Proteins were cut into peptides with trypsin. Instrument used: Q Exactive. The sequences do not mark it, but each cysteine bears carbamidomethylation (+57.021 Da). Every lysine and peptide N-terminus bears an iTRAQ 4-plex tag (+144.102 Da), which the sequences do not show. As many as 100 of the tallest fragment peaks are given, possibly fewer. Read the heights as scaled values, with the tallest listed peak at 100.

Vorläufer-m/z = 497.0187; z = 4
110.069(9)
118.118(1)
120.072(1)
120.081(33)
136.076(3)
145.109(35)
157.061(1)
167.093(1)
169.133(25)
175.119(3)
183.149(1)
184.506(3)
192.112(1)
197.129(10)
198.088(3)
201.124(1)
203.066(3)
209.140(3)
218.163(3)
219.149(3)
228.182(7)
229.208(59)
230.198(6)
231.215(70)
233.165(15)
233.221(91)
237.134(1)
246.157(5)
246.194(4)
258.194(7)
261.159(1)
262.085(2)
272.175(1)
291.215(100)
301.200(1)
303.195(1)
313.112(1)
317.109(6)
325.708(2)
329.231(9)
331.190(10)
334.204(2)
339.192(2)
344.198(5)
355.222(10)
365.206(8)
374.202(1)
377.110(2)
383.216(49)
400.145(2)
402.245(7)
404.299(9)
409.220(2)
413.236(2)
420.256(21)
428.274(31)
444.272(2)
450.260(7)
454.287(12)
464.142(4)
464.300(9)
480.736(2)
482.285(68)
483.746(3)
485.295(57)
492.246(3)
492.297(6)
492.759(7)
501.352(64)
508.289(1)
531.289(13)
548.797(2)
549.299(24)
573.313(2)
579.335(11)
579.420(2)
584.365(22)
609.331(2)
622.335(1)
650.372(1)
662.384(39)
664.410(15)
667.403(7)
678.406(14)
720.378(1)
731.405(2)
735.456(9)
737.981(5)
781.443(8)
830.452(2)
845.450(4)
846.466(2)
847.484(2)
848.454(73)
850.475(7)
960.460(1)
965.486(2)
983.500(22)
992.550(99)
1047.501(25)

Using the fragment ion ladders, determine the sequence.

The precursor has m/z 497.0187 and charge 4+, which gives a neutral mass of 1984.046 Da.

y series read C-terminus first; origin at water plus a proton (19.018):
y1 291.215: +272.197 = K(+144.10)
y2 428.274: +137.059 = H
y3 485.295: +57.021 = G
y4 584.365: +99.070 = V
y5 731.405: +147.040 = M(+15.99)
y6 845.450: +114.045 = N
y7 960.460: +115.010 = D
y8 1047.501: +87.041 = S
MH+ - last y ion: 937.55 = an open gap

The b ions, taken from the N-terminus, build up from a proton (1.007):
b1 246.157: +245.150 = T with the terminal +144.10
b2 383.216: +137.059 = H
b3 482.285: +99.069 = V
b4 579.335: +97.050 = P
b5 678.406: +99.071 = V

Between the cleavages of b 678.406 and y 1047.501, by the precursor mass: 260.15 = possibly F + L/I

Partial sequence: THVPV[gap 260.15]SDNM(ox)VGHK.

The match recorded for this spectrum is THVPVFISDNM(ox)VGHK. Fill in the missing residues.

Gap 260.15 -> FI (260.152)
Calculated mass 1984.044 Da; observed 1984.046 Da.

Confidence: 99%
Annotated peaks: [(291.215, "y1"), (482.285, "b3"), (485.295, "y3"), (383.216, "b2"), (145.109, "intact tag"), (120.081, "imm F"), (428.274, "y2"), (1047.501, "y8"), (584.365, "y4"), (983.500, "y8-CH4SO"), (678.406, "b5"), (454.287, "a3"), (579.335, "b4"), (355.222, "a2"), (110.069, "imm H"), (781.443, "y6-CH4SO"), (365.206, "b2-H2O"), (492.759, "p-NH3++++"), (667.403, "y5-CH4SO"), (317.109, "SDN internal"), (344.198, "PVF internal"), (246.157, "b1"), (845.450, "y6"), (464.142, "SDNM(ox) internal"), (218.163, "a1"), (377.110, "DNM(ox) internal"), (731.405, "y5"), (413.236, "b6++"), (480.736, "y7++"), (960.460, "y7"), (192.112, "b2++")]